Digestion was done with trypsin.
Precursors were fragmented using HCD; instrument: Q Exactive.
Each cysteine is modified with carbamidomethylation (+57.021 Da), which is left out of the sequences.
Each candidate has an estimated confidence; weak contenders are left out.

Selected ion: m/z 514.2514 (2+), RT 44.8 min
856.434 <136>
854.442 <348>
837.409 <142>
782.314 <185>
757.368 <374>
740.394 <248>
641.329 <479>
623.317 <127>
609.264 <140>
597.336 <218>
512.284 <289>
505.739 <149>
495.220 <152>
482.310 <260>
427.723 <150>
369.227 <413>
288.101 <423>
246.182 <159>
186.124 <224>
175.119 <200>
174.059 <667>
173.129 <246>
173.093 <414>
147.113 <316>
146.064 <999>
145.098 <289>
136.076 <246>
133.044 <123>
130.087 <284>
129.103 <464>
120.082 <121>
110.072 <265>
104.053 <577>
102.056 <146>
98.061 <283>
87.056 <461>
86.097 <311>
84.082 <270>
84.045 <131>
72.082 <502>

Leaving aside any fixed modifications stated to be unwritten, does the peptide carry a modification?
The answer is yes: acetylation on the N-terminus.

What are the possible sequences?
{"[Acetyl]-MNVEHEVK": 0.99}

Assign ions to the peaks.
146.064 [a1]; 174.059 [b1]; 104.053 [imm M]; 72.082 [imm V]; 641.329 [y5]; 129.103 [y1-H2O]; 87.056 [imm N]; 288.101 [b2]; 854.442 [y7]; 147.113 [y1]; 512.284 [y4]; 130.087 [y1-NH3]; 84.082 [imm K-NH3]; 110.072 [imm H]; 740.394 [y6]; 782.314 [b6]; 246.182 [y2]; 495.220 [int VEHE]; 427.723 [y7^2]; 505.739 [parent-NH3^2]; 102.056 [imm E]; 837.409 [y7-NH3]; 84.045 [imm E-H2O]; 623.317 [y5-H2O]
Probably co-isolated: TAVCDIPPR [z=2] - 173.093 [b2]; 175.119 [y1]; 369.227 [y3]; 482.310 [y4]; 597.336 [y5]; 757.368 [y6]; 856.434 [y7]